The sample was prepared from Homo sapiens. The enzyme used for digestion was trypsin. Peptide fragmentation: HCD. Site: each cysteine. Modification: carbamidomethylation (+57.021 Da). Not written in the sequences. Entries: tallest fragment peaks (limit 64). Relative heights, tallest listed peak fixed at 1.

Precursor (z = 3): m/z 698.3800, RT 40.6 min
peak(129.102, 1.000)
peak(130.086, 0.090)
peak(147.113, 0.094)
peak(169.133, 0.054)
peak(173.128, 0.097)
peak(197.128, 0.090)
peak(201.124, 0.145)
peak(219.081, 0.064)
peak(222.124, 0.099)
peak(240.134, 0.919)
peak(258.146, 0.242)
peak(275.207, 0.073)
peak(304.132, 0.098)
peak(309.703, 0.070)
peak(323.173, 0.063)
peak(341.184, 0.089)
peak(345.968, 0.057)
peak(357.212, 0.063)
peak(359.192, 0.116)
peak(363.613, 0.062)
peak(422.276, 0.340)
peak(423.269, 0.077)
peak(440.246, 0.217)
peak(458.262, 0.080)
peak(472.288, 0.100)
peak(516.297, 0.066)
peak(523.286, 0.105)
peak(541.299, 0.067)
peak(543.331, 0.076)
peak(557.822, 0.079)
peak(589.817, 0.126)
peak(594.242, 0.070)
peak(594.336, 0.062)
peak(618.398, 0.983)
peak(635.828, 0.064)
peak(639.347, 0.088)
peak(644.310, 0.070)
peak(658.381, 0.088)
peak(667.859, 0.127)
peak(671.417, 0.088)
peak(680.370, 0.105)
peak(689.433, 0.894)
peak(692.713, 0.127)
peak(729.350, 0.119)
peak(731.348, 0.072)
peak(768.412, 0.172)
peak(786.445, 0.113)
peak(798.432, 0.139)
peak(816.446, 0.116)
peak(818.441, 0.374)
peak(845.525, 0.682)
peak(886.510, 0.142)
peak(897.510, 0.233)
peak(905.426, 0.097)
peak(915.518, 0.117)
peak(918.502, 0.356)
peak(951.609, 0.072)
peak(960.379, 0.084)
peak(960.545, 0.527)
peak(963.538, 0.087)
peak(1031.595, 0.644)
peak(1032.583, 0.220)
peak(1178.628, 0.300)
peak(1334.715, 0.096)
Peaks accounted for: y1 at 147.113, y2 at 275.207, y3 at 422.276, y5 at 618.398, y5 2+ at 309.703, y6 at 689.433, y8 at 845.525, y8 2+ at 423.269, y9 at 960.545, y10 at 1031.595, y10 2+ at 516.297, y11 at 1178.628, y11 2+ at 589.817, y12 2+ at 639.347, y13 at 1334.715, y13 2+ at 667.859, y16 2+ at 818.441, y18 2+ at 918.502, b2 at 258.146, b3 at 359.192, b4 at 458.262, b8 at 816.446, b9 at 915.518, y1-H2O at 129.102, y1-NH3 at 130.086, y16-CH4SO 2+ at 786.445, b2-H2O at 240.134, b3-H2O at 341.184, b4-H2O at 440.246, b5-H2O at 541.299, b8-H2O at 798.432, b9-H2O at 897.510, b13-H2O 2+ at 644.310, precursor-NH3 3+ at 692.713, internal-PV-CO at 169.133, internal-TV-CO at 173.128, internal-PV at 197.128, internal-TV at 201.124, internal-M(+15.99)A at 219.081, internal-GVM(+15.99) at 304.132, internal-SLGV at 357.212
Assignment: EKTVTSLGVM(+15.99)ADGVAPVFKK (prob. 99%)
Chemical formula: C93H157N23O29S | Observed mass: 2092.118 Da | Order not fixed by the main ion series: E1-K2, T5-L7, G13-V14, P16-V17